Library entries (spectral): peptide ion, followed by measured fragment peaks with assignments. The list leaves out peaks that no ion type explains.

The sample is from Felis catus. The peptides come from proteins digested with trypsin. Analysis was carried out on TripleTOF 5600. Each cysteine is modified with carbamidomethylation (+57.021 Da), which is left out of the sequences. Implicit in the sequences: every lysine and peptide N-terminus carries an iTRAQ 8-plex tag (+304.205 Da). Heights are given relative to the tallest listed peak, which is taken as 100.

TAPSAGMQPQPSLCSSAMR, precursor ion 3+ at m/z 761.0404
104.053:9 immonium M, 157.098:4 int. PS-28, 175.121:13 y1, 185.091:5 int. PS, 198.124:8 int. QP-28, 226.117:32 int. QP, 260.103:3 int. MQ, 305.212:5 intact tag, 313.150:4 int. QPS, 406.255:18 b1,
449.294:5 a2, 459.292:7 b2-18, 477.291:34 b2, 551.258:6 y5, 661.375:8 b4, 704.425:4 a5, 711.286:11 y6, 732.420:12 b5, 789.440:5 b6, 824.374:7 y7,
911.401:8 y8, 920.490:15 b7, 991.453:5 y9-17, 1008.458:100 y9, 1020.545:5 a8, 1048.546:15 b8, 1119.495:4 y10-17, 1136.532:5 y10, 1216.546:5 y11-17, 1233.568:40 y11
Match probability: 99%

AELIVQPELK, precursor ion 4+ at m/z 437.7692
102.054:9 immonium E, 376.252:21 b1, 451.317:54 y1, 505.287:100 b2, 590.383:12 a3, 600.364:8 b3-18, 618.366:91 b3, 731.464:21 b4, 790.505:12 y4, 830.520:12 b5
Match probability: 99%

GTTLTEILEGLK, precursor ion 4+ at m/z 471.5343
305.207:27 intact tag, 362.229:11 b1, 445.265:40 b2-18, 451.314:100 y1, 463.284:22 b2, 564.324:19 b3, 564.395:22 y2, 621.424:11 y3, 750.457:11 y4, 760.443:13 b5-18,
889.493:13 b6-18
Match probability: 99%